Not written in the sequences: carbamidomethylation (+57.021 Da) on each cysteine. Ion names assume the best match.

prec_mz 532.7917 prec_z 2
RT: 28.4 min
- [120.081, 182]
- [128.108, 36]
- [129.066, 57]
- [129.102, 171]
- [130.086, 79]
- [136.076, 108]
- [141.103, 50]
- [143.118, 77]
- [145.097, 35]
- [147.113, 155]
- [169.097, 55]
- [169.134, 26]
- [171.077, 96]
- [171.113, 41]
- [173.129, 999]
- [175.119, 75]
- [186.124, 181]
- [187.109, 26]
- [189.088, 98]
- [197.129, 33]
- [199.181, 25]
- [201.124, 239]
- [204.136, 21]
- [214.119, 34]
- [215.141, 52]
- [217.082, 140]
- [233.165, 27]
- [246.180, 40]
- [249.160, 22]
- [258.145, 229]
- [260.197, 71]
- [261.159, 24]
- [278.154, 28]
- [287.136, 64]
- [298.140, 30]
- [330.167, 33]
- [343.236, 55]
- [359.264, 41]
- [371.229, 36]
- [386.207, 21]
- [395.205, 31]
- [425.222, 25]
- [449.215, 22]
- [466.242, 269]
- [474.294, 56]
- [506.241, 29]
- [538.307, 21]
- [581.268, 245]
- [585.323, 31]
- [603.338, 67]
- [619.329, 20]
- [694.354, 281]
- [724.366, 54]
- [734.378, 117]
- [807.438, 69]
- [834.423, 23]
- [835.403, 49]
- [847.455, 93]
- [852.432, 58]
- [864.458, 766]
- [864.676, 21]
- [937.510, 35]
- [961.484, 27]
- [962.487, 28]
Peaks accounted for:
- 129.066: AG internal
- 136.076: imm. Y
- 143.118: IG-CO internal
- 171.113: IG internal
- 173.129: a2
- 175.119: y1
- 201.124: b2
- 258.145: b3
- 343.236: a4
- 371.229: b4
- 395.205: y3
- 449.215: y4-NH3
- 466.242: y4
- 581.268: y5
- 694.354: y6
- 807.438: y7
- 864.458: y8
Candidate sequences: {"SIGLIDAGYR": 0.99}
PTMs: none | Calculated mass: 1063.5662 Da | Bonds covered: 7 of 9 | Observed mass: 1063.569 Da | Specificity: one end was not made by the enzyme | Order not shown by the fragments: S1-I2, G8-Y9

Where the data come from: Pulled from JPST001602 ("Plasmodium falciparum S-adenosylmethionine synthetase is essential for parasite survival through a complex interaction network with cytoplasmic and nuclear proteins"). The sample: organism: Plasmodium falciparum; strain: NF54; extract: streptavidin pull-down of biotinylated proteins; method: nanoLC-MS/MS Orbitrap Exploris 480 DDA positive mode. The digest was prepared with trypsin. Fragment ions were generated by HCD.